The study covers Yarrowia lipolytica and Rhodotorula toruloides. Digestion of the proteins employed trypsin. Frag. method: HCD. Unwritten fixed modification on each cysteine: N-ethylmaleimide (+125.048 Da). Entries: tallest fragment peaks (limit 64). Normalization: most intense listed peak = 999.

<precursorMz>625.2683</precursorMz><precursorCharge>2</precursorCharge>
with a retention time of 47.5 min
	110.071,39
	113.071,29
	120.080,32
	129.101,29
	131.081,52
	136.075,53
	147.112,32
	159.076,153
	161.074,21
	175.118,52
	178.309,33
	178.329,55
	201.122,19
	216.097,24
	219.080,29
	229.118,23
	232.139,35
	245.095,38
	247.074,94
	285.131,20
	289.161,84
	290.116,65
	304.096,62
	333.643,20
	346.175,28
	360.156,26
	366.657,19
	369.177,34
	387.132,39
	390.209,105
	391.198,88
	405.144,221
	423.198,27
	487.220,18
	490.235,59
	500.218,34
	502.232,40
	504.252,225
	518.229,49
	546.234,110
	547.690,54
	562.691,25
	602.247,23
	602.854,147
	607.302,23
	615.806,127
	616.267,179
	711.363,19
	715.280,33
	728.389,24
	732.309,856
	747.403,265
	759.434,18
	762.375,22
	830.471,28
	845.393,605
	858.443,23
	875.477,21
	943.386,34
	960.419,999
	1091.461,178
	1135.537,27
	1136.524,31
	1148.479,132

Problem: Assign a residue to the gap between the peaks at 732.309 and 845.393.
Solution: A gap of 113.084 fits leucine or isoleucine (L/I), residue mass 113.084.

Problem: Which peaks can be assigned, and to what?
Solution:
y1	175.12
y2	232.14
y3	289.16
y4	390.21
y5	504.25
y6	732.31
y6++	366.66
y7	845.39
y7++	423.20
y8	960.42
y9	1091.46
y9++	546.23
y10	1148.48
b2	159.08
b3	290.12
b4	405.14
b5	518.23
y5-NH3	487.22
y6-NH3	715.28
y8-NH3	943.39
b4-H2O	387.13
b5-H2O	500.22
a2	131.08
a5	490.24
precursor-H2O++	616.27
DL-CO internal	201.12
NT internal	216.10
MD-CO internal	219.08
DL internal	229.12
MD internal	247.07
GMD internal	304.10
MDL internal	360.16

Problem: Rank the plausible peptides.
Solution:
  TGMDLCNTGGR: 99%

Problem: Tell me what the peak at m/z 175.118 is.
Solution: m/z 175.118 represents y1, namely the last residue (R), charge 1+.

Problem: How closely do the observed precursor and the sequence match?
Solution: The calculated m/z comes out at 625.2686, for an error of -0.5 ppm.

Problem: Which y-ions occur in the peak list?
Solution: y1, y2, y3, y4, y5, y6, y7, y8, y9 and y10.

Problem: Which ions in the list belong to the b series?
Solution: b2, b3, b4 and b5.